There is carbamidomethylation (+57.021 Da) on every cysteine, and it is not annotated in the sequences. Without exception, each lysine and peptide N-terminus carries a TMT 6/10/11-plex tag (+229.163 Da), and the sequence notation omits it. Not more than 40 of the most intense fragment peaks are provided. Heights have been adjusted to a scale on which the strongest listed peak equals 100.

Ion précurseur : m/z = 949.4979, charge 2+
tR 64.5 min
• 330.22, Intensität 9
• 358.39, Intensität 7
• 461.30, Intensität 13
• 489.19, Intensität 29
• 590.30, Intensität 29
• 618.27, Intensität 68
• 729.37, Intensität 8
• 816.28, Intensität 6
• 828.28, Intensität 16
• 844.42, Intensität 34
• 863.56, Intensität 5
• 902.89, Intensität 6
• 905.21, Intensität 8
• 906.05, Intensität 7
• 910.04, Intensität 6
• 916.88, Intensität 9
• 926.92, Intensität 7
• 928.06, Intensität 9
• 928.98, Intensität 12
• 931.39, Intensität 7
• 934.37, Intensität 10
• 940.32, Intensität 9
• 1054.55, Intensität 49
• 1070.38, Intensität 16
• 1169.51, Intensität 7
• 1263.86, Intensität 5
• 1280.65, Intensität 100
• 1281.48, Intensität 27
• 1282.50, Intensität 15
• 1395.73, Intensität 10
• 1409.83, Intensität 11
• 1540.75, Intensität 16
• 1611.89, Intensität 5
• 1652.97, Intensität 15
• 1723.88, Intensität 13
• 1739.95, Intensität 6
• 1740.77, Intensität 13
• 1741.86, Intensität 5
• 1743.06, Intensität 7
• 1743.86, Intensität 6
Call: GAMEPEPEVLLQEAR - 0.99
PTMs: only the fixed ones | Molecular formula: C79[13C]4H137N20[15N]O27S | Calculated mass: 1896.9818 Da | Mass error: -0.3 ppm | Cleavages seen: 10 of 14 | Organism: Mus musculus
Peak annotations:
• 330.22, Intensität 9 <a2>
• 358.39, Intensität 7 <b2>
• 461.30, Intensität 13 <a3>
• 489.19, Intensität 29 <b3>
• 590.30, Intensität 29 <a4>
• 618.27, Intensität 68 <b4>
• 729.37, Intensität 8 <y6>
• 816.28, Intensität 6 <a6>
• 828.28, Intensität 16 <y7>
• 844.42, Intensität 34 <b6>
• 863.56, Intensität 5 <?>
• 902.89, Intensität 6 <?>
• 905.21, Intensität 8 <?>
• 906.05, Intensität 7 <?>
• 910.04, Intensität 6 <?>
• 916.88, Intensität 9 <?>
• 926.92, Intensität 7 <?>
• 928.06, Intensität 9 <?>
• 928.98, Intensität 12 <?>
• 931.39, Intensität 7 <?>
• 934.37, Intensität 10 <?>
• 940.32, Intensität 9 <parent-H2O++>
• 1054.55, Intensität 49 <y9>
• 1070.38, Intensität 16 <b8>
• 1169.51, Intensität 7 <b9>
• 1263.86, Intensität 5 <?>
• 1280.65, Intensität 100 <y11>
• 1281.48, Intensität 27 <y11 13C>
• 1282.50, Intensität 15 <?>
• 1395.73, Intensität 10 <b11>
• 1409.83, Intensität 11 <y12>
• 1540.75, Intensität 16 <y13>
• 1611.89, Intensität 5 <y14>
• 1652.97, Intensität 15 <b13>
• 1723.88, Intensität 13 <b14>
• 1739.95, Intensität 6 <?>
• 1740.77, Intensität 13 <?>
• 1741.86, Intensität 5 <?>
• 1743.06, Intensität 7 <?>
• 1743.86, Intensität 6 <?>

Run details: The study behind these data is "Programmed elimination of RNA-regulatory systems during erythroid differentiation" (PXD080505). The study's record names Homo sapiens and Mus musculus. Conditions of this sample: material: sorted blood reticulocytes; method: TMT multiplexed, SPS-MS3 with FAIMS; fraction: BPRP fraction 05. The enzyme used for digestion was trypsin. How were the ions fragmented? By CID. MS2 resolution: low (0.5 m/z tolerance).